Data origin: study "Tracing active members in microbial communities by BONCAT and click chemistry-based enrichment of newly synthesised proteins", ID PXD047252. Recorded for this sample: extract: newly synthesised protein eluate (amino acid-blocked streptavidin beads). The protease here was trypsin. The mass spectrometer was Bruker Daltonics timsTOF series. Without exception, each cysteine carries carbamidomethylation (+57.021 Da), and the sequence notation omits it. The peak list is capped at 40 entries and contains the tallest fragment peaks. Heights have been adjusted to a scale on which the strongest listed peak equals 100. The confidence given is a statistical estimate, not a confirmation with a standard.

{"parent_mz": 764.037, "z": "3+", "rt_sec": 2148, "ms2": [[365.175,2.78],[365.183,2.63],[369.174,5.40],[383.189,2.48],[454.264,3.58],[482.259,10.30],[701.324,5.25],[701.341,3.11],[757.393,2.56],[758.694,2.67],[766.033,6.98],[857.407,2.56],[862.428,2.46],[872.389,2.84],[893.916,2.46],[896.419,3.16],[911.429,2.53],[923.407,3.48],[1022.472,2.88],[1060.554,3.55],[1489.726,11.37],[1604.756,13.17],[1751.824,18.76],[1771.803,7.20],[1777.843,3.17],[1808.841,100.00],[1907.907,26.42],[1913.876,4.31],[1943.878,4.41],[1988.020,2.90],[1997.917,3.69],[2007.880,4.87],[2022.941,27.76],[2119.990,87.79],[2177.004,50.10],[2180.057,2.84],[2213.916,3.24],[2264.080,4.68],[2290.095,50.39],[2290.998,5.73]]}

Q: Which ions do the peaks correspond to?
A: y9 (1060.554), y13 (1489.726), y14 +D (1604.756), y15 +F (1751.824), y16 +G (1808.841), y17 +V (1907.907), y18 +D (2022.941), y19 +P (2119.990), y20 +G (2177.004), b4 (383.189), b5 +V (482.259), b18 (1943.878), y16-NH3 2+ (896.419), b4-H2O (365.183), a5 (454.264), precursor (2290.095), int GPDV (369.174)

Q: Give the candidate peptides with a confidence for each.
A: LGPDVGFDSINDRPMAEELSK
Probability correct: 99%
Other possibilities: nothing close

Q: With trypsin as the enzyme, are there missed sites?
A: None.